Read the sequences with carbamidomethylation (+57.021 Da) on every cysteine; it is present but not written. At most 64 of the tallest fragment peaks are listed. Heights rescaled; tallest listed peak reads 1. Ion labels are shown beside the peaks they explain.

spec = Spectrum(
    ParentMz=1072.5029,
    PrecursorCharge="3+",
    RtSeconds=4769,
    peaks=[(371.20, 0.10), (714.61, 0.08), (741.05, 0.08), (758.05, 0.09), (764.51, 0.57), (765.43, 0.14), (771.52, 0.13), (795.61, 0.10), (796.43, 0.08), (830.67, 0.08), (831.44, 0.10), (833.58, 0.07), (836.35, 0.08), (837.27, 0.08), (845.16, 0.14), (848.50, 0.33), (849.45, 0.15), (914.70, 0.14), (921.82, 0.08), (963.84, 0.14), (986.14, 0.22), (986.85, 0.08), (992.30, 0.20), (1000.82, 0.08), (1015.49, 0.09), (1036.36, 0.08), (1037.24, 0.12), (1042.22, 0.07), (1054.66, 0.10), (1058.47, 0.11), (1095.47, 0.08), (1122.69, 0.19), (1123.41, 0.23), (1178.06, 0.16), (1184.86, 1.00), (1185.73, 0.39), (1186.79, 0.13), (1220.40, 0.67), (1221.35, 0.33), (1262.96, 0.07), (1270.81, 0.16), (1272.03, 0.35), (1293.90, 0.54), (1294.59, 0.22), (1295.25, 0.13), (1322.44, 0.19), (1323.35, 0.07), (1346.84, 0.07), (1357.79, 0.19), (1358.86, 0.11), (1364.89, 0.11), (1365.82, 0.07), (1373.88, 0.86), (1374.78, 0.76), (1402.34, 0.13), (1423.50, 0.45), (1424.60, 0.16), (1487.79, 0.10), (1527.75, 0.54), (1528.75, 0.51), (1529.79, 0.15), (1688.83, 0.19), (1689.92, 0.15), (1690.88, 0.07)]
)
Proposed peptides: no confident match
Measured neutral mass: 3214.487 Da

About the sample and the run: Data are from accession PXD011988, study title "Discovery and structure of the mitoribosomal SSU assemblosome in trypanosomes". Source species: Trypanosoma brucei brucei TREU927. Experimental condition: strain: TREU927; material: affinity-purified mitoribosomal small subunit assembly intermediate. Digestion: trypsin. The data come from LTQ Orbitrap Elite. Fragment masses are of low resolution, good to about 0.5 m/z.